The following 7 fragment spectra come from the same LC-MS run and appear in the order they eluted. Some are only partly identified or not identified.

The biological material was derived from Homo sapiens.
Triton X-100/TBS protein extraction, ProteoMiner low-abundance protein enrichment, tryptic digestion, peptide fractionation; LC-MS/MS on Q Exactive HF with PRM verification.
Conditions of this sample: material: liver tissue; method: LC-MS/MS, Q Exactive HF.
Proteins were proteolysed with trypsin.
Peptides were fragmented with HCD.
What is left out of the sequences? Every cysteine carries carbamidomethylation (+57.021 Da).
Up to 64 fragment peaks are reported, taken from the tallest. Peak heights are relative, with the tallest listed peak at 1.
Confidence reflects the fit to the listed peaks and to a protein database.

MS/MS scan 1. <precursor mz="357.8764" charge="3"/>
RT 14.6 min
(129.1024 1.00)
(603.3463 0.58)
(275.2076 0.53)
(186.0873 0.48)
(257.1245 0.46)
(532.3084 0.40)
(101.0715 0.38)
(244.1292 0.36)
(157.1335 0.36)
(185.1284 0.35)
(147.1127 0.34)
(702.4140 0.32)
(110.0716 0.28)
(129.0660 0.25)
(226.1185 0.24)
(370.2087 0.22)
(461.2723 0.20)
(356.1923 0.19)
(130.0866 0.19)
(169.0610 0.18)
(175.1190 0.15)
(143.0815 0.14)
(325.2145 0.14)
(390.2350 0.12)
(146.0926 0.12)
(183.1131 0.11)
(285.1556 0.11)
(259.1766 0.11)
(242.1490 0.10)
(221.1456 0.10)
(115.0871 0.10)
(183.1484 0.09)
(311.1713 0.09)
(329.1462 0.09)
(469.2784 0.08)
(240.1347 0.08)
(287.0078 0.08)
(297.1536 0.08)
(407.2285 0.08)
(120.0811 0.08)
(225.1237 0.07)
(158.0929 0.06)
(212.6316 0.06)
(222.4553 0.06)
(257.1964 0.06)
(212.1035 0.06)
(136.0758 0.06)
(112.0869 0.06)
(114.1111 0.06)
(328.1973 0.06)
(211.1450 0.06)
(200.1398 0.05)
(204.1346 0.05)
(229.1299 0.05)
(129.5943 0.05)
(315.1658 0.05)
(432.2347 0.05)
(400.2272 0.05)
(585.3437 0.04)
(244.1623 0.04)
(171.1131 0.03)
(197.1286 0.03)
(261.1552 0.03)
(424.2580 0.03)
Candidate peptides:
1. IAGQVAAAN[+0.9840]KK, 99%
Monoisotopic mass: 1070.6084 Da
Bond coverage: 9 of 10
Fragment assignments: Imm-Q 101.0715, y1-H2O 129.1024, y2-NH3²⁺ 129.5943, y1-NH3 130.0866, y1 147.1127, a2 157.1335, b2 185.1284, b3 242.1490, internal AGQ 257.1245, y2-H2O 257.1964, y2 275.2076, internal GQV 285.1556, internal AN[+0.9840]K 315.1658, internal AAAN[+0.9840] 329.1462, internal AGQV 356.1923, b4 370.2087, y3 390.2350, y8-NH3²⁺ 407.2285, y4 461.2723, b5 469.2784, y5 532.3084, y6 603.3463, y7 702.4140

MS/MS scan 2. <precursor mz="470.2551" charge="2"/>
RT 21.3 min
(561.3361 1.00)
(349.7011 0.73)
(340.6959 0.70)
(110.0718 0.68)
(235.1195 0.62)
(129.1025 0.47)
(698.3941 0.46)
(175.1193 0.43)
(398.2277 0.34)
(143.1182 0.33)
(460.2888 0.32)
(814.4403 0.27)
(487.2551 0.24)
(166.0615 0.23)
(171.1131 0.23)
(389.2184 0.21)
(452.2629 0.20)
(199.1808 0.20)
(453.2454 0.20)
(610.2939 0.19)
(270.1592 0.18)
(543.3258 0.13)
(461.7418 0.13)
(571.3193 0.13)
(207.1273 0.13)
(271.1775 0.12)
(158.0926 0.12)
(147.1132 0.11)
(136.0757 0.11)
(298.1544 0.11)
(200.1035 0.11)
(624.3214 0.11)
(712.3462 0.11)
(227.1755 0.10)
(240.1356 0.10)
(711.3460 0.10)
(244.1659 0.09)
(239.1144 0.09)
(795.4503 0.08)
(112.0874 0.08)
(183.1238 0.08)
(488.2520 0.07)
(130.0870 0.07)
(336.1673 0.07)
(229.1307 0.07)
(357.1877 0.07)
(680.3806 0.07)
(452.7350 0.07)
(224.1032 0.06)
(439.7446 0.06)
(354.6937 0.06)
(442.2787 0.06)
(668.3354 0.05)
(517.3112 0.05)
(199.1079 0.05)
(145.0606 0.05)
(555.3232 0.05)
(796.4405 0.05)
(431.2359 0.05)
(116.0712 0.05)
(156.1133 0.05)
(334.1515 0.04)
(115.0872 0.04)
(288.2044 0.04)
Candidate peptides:
1. [+43.0058]-TPHTATLR, 99%
Monoisotopic mass: 938.4934 Da
Bond coverage: 6 of 7
Fragment assignments: Imm-H 110.0718, Imm-R-NH3 112.0874, b1 145.0606, y1-NH3 158.0926, y1 175.1193, b2-H2O 224.1032, internal PH 235.1195, internal HT 239.1144, y2-NH3 271.1775, y2 288.2044, internal PHT 336.1673, y6-H2O²⁺ 340.6959, y6²⁺ 349.7011, y7-H2O²⁺ 389.2184, y7²⁺ 398.2277, y4-H2O 442.2787, y4 460.2888, precursor-NH3²⁺ 461.7418, y5-H2O 543.3258, y5 561.3361, y6-H2O 680.3806, y6 698.3941, y7 795.4503

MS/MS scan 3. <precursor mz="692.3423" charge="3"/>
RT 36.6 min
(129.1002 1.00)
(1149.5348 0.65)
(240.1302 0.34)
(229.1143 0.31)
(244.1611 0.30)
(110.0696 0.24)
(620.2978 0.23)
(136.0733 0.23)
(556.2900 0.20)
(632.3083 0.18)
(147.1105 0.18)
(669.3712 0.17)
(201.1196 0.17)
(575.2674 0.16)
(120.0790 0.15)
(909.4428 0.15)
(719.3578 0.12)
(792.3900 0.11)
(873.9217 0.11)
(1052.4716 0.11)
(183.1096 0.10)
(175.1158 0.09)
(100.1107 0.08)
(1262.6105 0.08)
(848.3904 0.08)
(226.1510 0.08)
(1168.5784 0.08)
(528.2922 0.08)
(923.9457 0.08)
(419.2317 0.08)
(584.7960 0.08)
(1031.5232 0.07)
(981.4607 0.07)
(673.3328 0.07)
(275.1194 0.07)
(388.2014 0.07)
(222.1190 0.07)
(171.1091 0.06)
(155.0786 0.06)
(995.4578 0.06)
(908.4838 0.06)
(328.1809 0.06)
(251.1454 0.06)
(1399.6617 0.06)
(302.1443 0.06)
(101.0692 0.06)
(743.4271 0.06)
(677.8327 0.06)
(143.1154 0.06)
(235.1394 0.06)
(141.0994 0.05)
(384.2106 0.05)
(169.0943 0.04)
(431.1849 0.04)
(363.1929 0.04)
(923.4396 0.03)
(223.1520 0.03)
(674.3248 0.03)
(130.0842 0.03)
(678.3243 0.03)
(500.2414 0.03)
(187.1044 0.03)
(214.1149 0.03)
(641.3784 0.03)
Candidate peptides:
1. LDVYTQ[+0.9840]WHQQSQSTKPK, 50%
2. LDVYTQWHQQSQSTKPK at M+1, 40%
Deamidation and a 13C precursor both add about 1 Da.
Fragment assignments, taking the likeliest candidate: Imm-Q 101.0692, Imm-H 110.0696, y1-H2O 129.1002, y1-NH3 130.0842, Imm-Y 136.0733, y1 147.1105, a2 201.1196, y2-H2O 226.1510, b2 229.1143, y2 244.1611, b3 328.1809, y10²⁺ 584.7960, y11²⁺ 677.8327, y15²⁺ 923.9457, y16²⁺ 981.4607, y9 1031.5232, y10 1168.5784

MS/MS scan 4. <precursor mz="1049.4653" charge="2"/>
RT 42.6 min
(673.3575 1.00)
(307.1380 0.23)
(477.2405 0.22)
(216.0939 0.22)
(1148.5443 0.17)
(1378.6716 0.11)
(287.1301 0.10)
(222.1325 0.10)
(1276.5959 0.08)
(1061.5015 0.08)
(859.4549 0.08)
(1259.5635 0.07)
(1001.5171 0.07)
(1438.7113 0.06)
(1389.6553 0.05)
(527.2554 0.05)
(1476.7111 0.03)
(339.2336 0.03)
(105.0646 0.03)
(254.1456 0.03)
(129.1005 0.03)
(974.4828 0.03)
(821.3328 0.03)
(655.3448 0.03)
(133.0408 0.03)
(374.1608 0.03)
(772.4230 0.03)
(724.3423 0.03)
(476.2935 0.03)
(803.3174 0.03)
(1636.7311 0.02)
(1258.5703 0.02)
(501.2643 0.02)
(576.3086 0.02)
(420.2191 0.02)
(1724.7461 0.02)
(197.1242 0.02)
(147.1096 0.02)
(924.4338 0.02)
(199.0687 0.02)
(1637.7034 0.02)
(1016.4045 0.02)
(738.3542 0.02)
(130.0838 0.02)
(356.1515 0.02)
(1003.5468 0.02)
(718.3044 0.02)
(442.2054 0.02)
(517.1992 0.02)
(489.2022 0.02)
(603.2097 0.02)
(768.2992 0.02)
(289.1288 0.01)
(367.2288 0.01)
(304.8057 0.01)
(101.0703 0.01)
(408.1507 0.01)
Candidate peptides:
1. SQASSCSLQSSDSVPVGLCK at M+1, 90%
Monoisotopic mass: 2095.9514 Da
Bond coverage: 17 of 19
Fragment assignments: Imm-Q 101.0703, y1-H2O 129.1005, y1-NH3 130.0838, Imm-C(cam) 133.0408, y1 147.1096, internal VP 197.1242, b2-NH3 199.0687, b2 216.0939, internal PVG 254.1456, b3 287.1301, y2-H2O 289.1288, y2 307.1380, b4-H2O 356.1515, internal PVGL 367.2288, b4 374.1608, y3 420.2191, y4 477.2405, internal CSLQ 489.2022, internal PVGLC 527.2554, y5 576.3086, b6-H2O 603.2097, y6 673.3575, y7 772.4230, b8-H2O 803.3174, b8 821.3328, y8 859.4549, y9 974.4828, y10 1061.5015, y11 1148.5443, y12-NH3 1259.5635, y12 1276.5959, y14 1476.7111, y15 1636.7311

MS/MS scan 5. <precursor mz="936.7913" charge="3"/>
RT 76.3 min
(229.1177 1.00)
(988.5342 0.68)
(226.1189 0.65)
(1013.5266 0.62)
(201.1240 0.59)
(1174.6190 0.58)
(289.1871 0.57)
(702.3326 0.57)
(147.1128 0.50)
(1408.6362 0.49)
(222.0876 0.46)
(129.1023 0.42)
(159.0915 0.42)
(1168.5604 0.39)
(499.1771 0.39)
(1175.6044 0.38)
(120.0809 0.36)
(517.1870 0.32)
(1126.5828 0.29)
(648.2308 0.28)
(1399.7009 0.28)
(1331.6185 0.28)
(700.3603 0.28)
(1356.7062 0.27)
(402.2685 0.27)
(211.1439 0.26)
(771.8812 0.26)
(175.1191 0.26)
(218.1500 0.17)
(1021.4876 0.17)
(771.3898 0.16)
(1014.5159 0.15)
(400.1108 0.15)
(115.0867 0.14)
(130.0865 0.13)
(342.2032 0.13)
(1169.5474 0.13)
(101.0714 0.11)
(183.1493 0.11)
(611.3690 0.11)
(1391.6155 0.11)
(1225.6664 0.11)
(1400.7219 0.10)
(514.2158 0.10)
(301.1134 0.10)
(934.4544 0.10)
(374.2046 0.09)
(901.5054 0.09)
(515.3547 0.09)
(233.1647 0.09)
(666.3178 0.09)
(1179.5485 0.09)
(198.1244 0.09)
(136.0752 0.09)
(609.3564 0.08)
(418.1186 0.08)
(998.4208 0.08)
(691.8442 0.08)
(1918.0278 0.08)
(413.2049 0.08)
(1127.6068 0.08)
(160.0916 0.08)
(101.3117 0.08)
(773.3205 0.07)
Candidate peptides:
1. VELFFKDDANNDPQWSEEQLIAAK at M+1, 90%
Monoisotopic mass: 2806.3450 Da
Bond coverage: 12 of 23
Fragment assignments: Imm-Q 101.0714, Imm-F 120.0809, y1-H2O 129.1023, y1-NH3 130.0865, y1 147.1128, Imm-W 159.0915, internal PQ-CO 198.1244, a2 201.1240, y2 218.1500, internal PQ 226.1189, b2 229.1177, y3 289.1871, internal DAN 301.1134, b3 342.2032, b6-NH3²⁺ 374.2046, y4 402.2685, y5 515.3547, y12-NH3²⁺ 691.8442, y12²⁺ 700.3603, y8 901.5054, y9 988.5342, y10 1174.6190, b10 1179.5485, b12-NH3 1391.6155, y12 1399.7009, b12 1408.6362

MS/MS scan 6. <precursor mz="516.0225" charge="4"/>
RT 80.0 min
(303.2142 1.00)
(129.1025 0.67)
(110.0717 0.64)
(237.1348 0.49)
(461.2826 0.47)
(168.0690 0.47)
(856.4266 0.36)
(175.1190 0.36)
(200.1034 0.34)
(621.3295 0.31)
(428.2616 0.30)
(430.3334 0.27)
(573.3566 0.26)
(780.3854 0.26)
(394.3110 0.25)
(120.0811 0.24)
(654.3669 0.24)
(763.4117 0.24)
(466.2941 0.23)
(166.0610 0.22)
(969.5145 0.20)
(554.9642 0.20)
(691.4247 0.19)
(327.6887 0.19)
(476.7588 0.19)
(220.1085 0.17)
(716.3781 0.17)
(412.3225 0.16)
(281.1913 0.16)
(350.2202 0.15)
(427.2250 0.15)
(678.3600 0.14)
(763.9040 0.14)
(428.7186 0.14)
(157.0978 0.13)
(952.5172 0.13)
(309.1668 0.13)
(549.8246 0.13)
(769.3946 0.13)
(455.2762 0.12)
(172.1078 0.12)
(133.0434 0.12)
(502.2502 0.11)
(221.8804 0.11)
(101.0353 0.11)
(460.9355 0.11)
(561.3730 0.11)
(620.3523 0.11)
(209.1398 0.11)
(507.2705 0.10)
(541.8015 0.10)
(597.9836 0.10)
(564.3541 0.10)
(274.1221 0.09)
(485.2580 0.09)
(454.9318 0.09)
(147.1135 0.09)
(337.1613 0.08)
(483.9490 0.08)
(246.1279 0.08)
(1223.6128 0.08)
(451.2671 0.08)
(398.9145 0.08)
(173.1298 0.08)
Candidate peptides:
1. [+43.0058]-GVAGAHGLLCLLSDHVDKR, 99%
Monoisotopic mass: 2060.0585 Da
Bond coverage: 12 of 18
Fragment assignments: b1 101.0353, Imm-H 110.0717, Imm-C(cam) 133.0434, a2 172.1078, y1 175.1190, b2 200.1034, y2 303.2142, y5²⁺ 327.6887, internal AGAH 337.1613, y7²⁺ 428.7186, y8²⁺ 485.2580, y9²⁺ 541.8015, y14³⁺ 554.9642, y17³⁺ 621.3295, y5 654.3669, y11²⁺ 678.3600, y13²⁺ 763.4117, y6 769.3946, y7 856.4266, y8 969.5145

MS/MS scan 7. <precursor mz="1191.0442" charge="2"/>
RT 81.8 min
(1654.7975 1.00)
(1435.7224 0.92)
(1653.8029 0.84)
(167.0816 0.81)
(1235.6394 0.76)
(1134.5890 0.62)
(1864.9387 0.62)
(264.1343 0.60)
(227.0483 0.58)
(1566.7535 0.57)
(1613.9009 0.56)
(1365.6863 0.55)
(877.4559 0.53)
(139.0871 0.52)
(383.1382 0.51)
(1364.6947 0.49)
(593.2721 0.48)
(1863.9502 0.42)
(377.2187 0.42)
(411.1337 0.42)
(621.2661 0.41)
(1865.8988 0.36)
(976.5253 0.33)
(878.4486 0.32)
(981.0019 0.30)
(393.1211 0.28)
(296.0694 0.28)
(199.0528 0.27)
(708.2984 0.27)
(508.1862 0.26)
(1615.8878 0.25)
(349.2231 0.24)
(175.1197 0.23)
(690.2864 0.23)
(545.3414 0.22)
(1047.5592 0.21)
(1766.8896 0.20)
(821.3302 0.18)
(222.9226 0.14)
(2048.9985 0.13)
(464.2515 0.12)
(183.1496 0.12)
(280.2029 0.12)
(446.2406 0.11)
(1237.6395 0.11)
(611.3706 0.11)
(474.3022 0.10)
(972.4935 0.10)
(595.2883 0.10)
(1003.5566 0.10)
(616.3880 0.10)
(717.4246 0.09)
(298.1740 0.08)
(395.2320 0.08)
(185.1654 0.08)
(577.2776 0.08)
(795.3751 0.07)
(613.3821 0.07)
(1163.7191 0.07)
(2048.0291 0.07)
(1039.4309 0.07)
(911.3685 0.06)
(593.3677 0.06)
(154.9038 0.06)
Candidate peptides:
1. [+42.0106]-CMSPPISMAETSAVCTAASVIR, 90%
Monoisotopic mass: 2380.0895 Da
Bond coverage: 18 of 21
Fragment assignments: y1 175.1197, internal PIS 298.1740, a3 393.1211, internal SPPI 395.2320, y4 474.3022, y5 545.3414, y6 616.3880, y7 717.4246, y8 877.4559, y19-NH3²⁺ 972.4935, y9 976.5253, y19²⁺ 981.0019, y10 1047.5592, y11 1134.5890, y12 1235.6394, y13 1364.6947, y13 M+1 1365.6863, y14 1435.7224, y15 1566.7535, y16 1653.8029, y16 M+1 1654.7975, y17 1766.8896, y18 1863.9502, y18 M+1 1864.9387, y20 2048.0291